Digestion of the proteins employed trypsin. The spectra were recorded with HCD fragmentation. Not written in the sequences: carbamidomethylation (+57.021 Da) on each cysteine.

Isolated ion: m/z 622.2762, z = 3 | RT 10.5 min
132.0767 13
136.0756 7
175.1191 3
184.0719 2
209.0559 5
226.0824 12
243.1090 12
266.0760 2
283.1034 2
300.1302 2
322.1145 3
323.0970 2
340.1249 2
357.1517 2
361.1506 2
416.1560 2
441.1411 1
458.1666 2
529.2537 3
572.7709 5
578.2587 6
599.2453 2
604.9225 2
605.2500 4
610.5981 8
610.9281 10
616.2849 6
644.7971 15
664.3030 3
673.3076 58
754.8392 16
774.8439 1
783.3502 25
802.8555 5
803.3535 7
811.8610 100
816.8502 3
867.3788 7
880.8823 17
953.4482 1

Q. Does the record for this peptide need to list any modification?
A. Yes, record methylation on R18.

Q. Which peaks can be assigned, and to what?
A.
  175.1191 y1
  529.2537 y10 2+
  572.7709 y11 2+
  616.2849 y12 2+
  644.7971 y13 2+
  673.3076 y14 2+
  754.8392 y15 2+
  783.3502 y16 2+
  811.8610 y17 2+
  243.1090 b2
  300.1302 b3
  357.1517 b4
  953.4482 y9-NH3
  664.3030 y14-H2O 2+
  774.8439 y16-NH3 2+
  802.8555 y17-H2O 2+
  803.3535 y17-NH3 2+
  867.3788 y18-NH3 2+
  226.0824 b2-NH3
  283.1034 b3-NH3
  340.1249 b4-NH3
  136.0756 Y immonium

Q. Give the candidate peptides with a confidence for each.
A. NQGGYGGSSSSSSYGSGR[+14.0157]R
Posterior probability: 0.98